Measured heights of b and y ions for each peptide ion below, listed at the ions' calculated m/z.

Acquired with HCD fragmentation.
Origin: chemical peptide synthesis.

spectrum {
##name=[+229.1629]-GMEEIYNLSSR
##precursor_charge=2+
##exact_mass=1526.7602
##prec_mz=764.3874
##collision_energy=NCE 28
| m/e | Intensity | ion |
| ---: | ---: | ---: |
| 175.119 | 0.566 | y(1) |
| 287.192 | 0.361 | b(1) |
| 349.183 | 0.217 | y(3) |
| 418.232 | 0.313 | b(2) |
| 547.275 | 0.506 | b(3) |
| 576.310 | 0.120 | y(5) |
| 676.317 | 0.868 | b(4) |
| 739.373 | 0.229 | y(6) |
| 789.401 | 1.000 | b(5) |
| 852.457 | 0.398 | y(7) |
| 952.465 | 0.313 | b(6) |
| 981.500 | 0.422 | y(8) |
| 1066.508 | 0.470 | b(7) |
| 1110.543 | 0.253 | y(9) |
| 1179.592 | 0.337 | b(8) |
| 1266.624 | 0.325 | b(9) |
}

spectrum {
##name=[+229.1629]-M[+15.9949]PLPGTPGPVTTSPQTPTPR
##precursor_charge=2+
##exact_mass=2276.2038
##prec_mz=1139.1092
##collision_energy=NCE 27
| m/e | Intensity | ion |
| ---: | ---: | ---: |
| 377.206 | 1.000 | b(1) |
| 587.342 | 1.000 | b(3) |
| 842.464 | 0.500 | b(6) |
| 845.942 | 0.500 | y(17)++ |
| 951.010 | 0.500 | y(19)++ |
| 1435.754 | 0.500 | y(14) |
| 1690.876 | 0.333 | y(17) |
}

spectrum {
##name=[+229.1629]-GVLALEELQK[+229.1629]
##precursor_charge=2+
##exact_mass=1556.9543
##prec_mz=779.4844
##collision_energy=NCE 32
| m/e | Intensity | ion |
| ---: | ---: | ---: |
| 287.192 | 0.350 | b(1) |
| 376.276 | 0.790 | y(1) |
| 386.260 | 0.960 | b(2) |
| 499.344 | 0.860 | b(3) |
| 504.334 | 0.570 | y(2) |
| 570.381 | 1.000 | b(4) |
| 617.418 | 0.550 | y(3) |
| 683.465 | 0.600 | b(5) |
| 746.461 | 0.520 | y(4) |
| 812.508 | 0.590 | b(6) |
| 875.504 | 0.630 | y(5) |
| 941.551 | 0.720 | b(7) |
| 988.588 | 0.630 | y(6) |
| 1054.635 | 0.420 | b(8) |
| 1059.625 | 0.640 | y(7) |
| 1172.709 | 0.630 | y(8) |
| 1182.693 | 0.340 | b(9) |
| 1271.777 | 0.130 | y(9) |
}

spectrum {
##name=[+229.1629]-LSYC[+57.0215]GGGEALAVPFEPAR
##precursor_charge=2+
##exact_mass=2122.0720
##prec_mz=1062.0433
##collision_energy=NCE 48
| m/e | Intensity | ion |
| ---: | ---: | ---: |
| 175.119 | 1.000 | y(1) |
| 246.156 | 0.070 | y(2) |
| 343.209 | 0.890 | y(3) |
| 343.254 | 0.830 | b(1) |
| 430.286 | 0.600 | b(2) |
| 472.251 | 0.050 | y(4) |
| 593.350 | 0.170 | b(3) |
| 716.373 | 0.140 | y(6) |
| 753.380 | 0.120 | b(4) |
| 810.402 | 0.060 | b(5) |
| 815.441 | 0.020 | y(7) |
| 867.423 | 0.070 | b(6) |
| 886.478 | 0.020 | y(8) |
| 924.445 | 0.120 | b(7) |
| 1053.487 | 0.180 | b(8) |
| 1124.524 | 0.110 | b(9) |
| 1237.608 | 0.020 | b(10) |
}

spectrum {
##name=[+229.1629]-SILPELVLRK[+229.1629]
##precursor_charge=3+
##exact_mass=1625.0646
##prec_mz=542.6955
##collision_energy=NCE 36
| m/e | Intensity | ion |
| ---: | ---: | ---: |
| 317.202 | 0.080 | b(1) |
| 323.234 | 0.020 | y(3)++ |
| 372.768 | 0.020 | y(4)++ |
| 376.276 | 0.150 | y(1) |
| 429.310 | 0.430 | y(5)++ |
| 430.286 | 0.110 | b(2) |
| 532.377 | 0.010 | y(2) |
| 542.358 | 0.520 | y(7)++ |
| 543.370 | 1.000 | b(3) |
| 598.900 | 0.090 | y(8)++ |
| 625.905 | 0.050 | b(9)++ |
| 645.461 | 0.010 | y(3) |
| 655.442 | 0.080 | y(9)++ |
| 744.529 | 0.010 | y(4) |
| 769.466 | 0.320 | b(5) |
| 882.550 | 0.120 | b(6) |
| 981.618 | 0.040 | b(7) |
| 1083.709 | 0.120 | y(7) |
| 1196.793 | 0.010 | y(8) |
}

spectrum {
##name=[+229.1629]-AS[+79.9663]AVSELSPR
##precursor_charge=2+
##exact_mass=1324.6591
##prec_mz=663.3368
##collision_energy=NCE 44
| m/e | Intensity | ion |
| ---: | ---: | ---: |
| 175.119 | 1.000 | y(1) |
| 272.172 | 0.980 | y(2) |
| 301.207 | 0.840 | b(1) |
| 359.204 | 0.290 | y(3) |
| 468.206 | 0.090 | b(2) |
| 472.288 | 0.830 | y(4) |
| 539.243 | 0.040 | b(3) |
| 601.330 | 0.070 | y(5) |
| 638.311 | 0.120 | b(4) |
| 688.362 | 0.170 | y(6) |
| 787.431 | 0.080 | y(7) |
| 854.386 | 0.020 | b(6) |
| 858.468 | 0.140 | y(8) |
}

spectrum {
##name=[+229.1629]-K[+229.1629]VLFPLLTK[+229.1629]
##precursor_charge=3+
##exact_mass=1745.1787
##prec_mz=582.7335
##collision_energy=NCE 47
| m/e | Intensity | ion |
| ---: | ---: | ---: |
| 294.218 | 0.610 | b(1)++ |
| 343.752 | 0.930 | b(2)++ |
| 376.276 | 0.440 | y(1) |
| 400.294 | 1.000 | b(3)++ |
| 473.828 | 0.470 | b(4)++ |
| 477.323 | 0.620 | y(2) |
| 522.354 | 0.060 | b(5)++ |
| 578.897 | 0.050 | b(6)++ |
| 587.428 | 0.410 | b(1) |
| 590.407 | 0.430 | y(3) |
| 686.497 | 0.240 | b(2) |
| 703.492 | 0.180 | y(4) |
| 799.581 | 0.180 | b(3) |
| 800.544 | 0.350 | y(5) |
| 946.649 | 0.100 | b(4) |
| 947.613 | 0.090 | y(6) |
| 1060.697 | 0.030 | y(7) |
}

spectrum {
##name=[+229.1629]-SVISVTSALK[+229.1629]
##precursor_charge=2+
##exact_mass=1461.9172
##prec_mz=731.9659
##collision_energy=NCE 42
| m/e | Intensity | ion |
| ---: | ---: | ---: |
| 317.202 | 1.000 | b(1) |
| 376.276 | 0.610 | y(1) |
| 416.271 | 0.960 | b(2) |
| 489.360 | 0.290 | y(2) |
| 529.355 | 0.550 | b(3) |
| 560.397 | 0.190 | y(3) |
| 616.387 | 0.630 | b(4) |
| 647.429 | 0.210 | y(4) |
| 715.455 | 0.180 | b(5) |
| 748.477 | 0.260 | y(5) |
| 816.503 | 0.140 | b(6) |
| 847.545 | 0.080 | y(6) |
| 903.535 | 0.090 | b(7) |
| 934.577 | 0.170 | y(7) |
| 974.572 | 0.050 | b(8) |
| 1047.661 | 0.070 | y(8) |
| 1087.656 | 0.030 | b(9) |
| 1146.729 | 0.020 | y(9) |
}

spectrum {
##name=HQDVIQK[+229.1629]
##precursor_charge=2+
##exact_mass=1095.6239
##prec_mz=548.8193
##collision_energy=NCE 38
| m/e | Intensity | ion |
| ---: | ---: | ---: |
| 266.125 | 0.794 | b(2) |
| 376.276 | 0.855 | y(1) |
| 381.152 | 0.309 | b(3) |
| 480.220 | 0.247 | b(4) |
| 504.334 | 0.938 | y(2) |
| 617.418 | 1.000 | y(3) |
| 716.487 | 0.587 | y(4) |
| 831.514 | 1.000 | y(5) |
| 959.572 | 0.485 | y(6) |
}

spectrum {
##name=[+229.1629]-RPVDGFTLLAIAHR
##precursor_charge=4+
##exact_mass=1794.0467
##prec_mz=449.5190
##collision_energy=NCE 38
| m/e | Intensity | ion |
| ---: | ---: | ---: |
| 156.593 | 0.030 | y(2)++ |
| 175.119 | 0.440 | y(1) |
| 192.111 | 0.030 | y(3)++ |
| 248.653 | 0.040 | y(4)++ |
| 284.172 | 0.030 | y(5)++ |
| 312.178 | 0.170 | y(2) |
| 349.213 | 0.360 | b(4)++ |
| 377.724 | 0.240 | b(5)++ |
| 383.215 | 0.680 | y(3) |
| 386.271 | 0.030 | b(1) |
| 451.258 | 0.370 | b(6)++ |
| 496.299 | 0.450 | y(4) |
| 501.782 | 1.000 | b(7)++ |
| 549.825 | 0.090 | y(10)++ |
| 558.324 | 0.640 | b(8)++ |
| 567.336 | 0.720 | y(5) |
| 614.866 | 0.170 | b(9)++ |
| 650.385 | 0.050 | b(10)++ |
| 680.420 | 0.170 | y(6) |
| 697.419 | 0.080 | b(4) |
| 754.441 | 0.040 | b(5) |
| 901.509 | 0.060 | b(6) |
| 1002.557 | 0.150 | b(7) |
| 1115.641 | 0.100 | b(8) |
}

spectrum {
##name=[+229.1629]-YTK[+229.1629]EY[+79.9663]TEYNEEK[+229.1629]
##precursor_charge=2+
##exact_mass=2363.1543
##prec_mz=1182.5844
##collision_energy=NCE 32
| m/e | Intensity | ion |
| ---: | ---: | ---: |
| 376.276 | 1.000 | y(1) |
| 393.234 | 0.270 | b(1) |
| 494.281 | 0.140 | b(2) |
| 505.318 | 0.550 | y(2) |
| 634.361 | 0.310 | y(3) |
| 748.404 | 0.250 | y(4) |
| 851.539 | 0.290 | b(3) |
| 911.467 | 0.230 | y(5) |
| 930.429 | 0.150 | b(10)++ |
| 935.947 | 0.200 | y(10)++ |
| 980.582 | 0.430 | b(4) |
| 986.471 | 0.310 | y(11)++ |
| 994.950 | 0.120 | b(11)++ |
| 1040.510 | 0.110 | y(6) |
| 1141.557 | 0.210 | y(7) |
| 1223.611 | 0.160 | b(5) |
| 1384.587 | 0.180 | y(8) |
| 1453.702 | 0.190 | b(7) |
| 1513.630 | 0.140 | y(9) |
| 1616.765 | 0.160 | b(8) |
| 1859.850 | 0.120 | b(10) |
| 1988.893 | 0.170 | b(11) |
}

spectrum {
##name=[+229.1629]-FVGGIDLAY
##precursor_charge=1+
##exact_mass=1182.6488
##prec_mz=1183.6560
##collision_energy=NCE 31
| m/e | Intensity | ion |
| ---: | ---: | ---: |
| 377.239 | 0.340 | b(1) |
| 476.307 | 0.310 | b(2) |
| 533.328 | 0.140 | b(3) |
| 590.350 | 0.290 | b(4) |
| 703.434 | 0.190 | b(5) |
| 818.461 | 1.000 | b(6) |
| 931.545 | 0.330 | b(7) |
| 1002.582 | 0.260 | b(8) |
}

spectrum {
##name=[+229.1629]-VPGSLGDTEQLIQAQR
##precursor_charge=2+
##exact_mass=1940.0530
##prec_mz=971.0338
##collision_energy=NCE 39
| m/e | Intensity | ion |
| ---: | ---: | ---: |
| 175.119 | 0.160 | y(1) |
| 303.178 | 0.040 | y(2) |
| 329.239 | 1.000 | b(1) |
| 374.215 | 0.070 | y(3) |
| 426.291 | 0.020 | b(2) |
| 483.313 | 0.030 | b(3) |
| 502.273 | 0.090 | y(4) |
| 570.345 | 0.050 | b(4) |
| 615.357 | 0.060 | y(5) |
| 683.429 | 0.020 | b(5) |
| 728.441 | 0.040 | y(6) |
| 806.918 | 0.030 | y(15)++ |
| 855.477 | 0.040 | b(7) |
| 856.500 | 0.090 | y(7) |
| 956.525 | 0.010 | b(8) |
| 985.543 | 0.030 | y(8) |
| 1085.568 | 0.020 | b(9) |
| 1086.590 | 0.190 | y(9) |
| 1201.617 | 0.020 | y(10) |
| 1213.626 | 0.020 | b(10) |
| 1258.639 | 0.060 | y(11) |
| 1326.710 | 0.010 | b(11) |
| 1371.723 | 0.020 | y(12) |
| 1458.755 | 0.010 | y(13) |
| 1515.776 | 0.020 | y(14) |
| 1612.829 | 0.160 | y(15) |
}